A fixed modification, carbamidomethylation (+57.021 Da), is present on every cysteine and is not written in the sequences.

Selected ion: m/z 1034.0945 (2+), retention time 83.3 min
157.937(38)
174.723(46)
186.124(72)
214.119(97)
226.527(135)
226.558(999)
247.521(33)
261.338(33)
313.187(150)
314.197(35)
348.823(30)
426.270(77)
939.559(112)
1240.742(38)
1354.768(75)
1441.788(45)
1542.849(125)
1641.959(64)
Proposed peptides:
- NVVLVTSGGTTVPLELNVVR (strong, 90%)
Modified residues: none
Formula: C91H159N25O29
Precursor mass error: +0.4 ppm
Backbone bonds with an ion: 8 of 19
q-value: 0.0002
Stretches of unproven order: N1-V2, T10-V12, P13-R20
Fragment ions: 186.12 -> a2, 214.12 -> b2, 313.19 -> b3, 426.27 -> b4, 939.56 -> y8, 1240.74 -> y11, 1354.77 -> y13, 1441.79 -> y14, 1542.85 -> y15

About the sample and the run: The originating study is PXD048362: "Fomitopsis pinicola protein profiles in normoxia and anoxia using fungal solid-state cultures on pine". Sample organism: Fomitopsis pinicola. Peptides were generated by digestion with trypsin. Recorded on Orbitrap Exploris 480.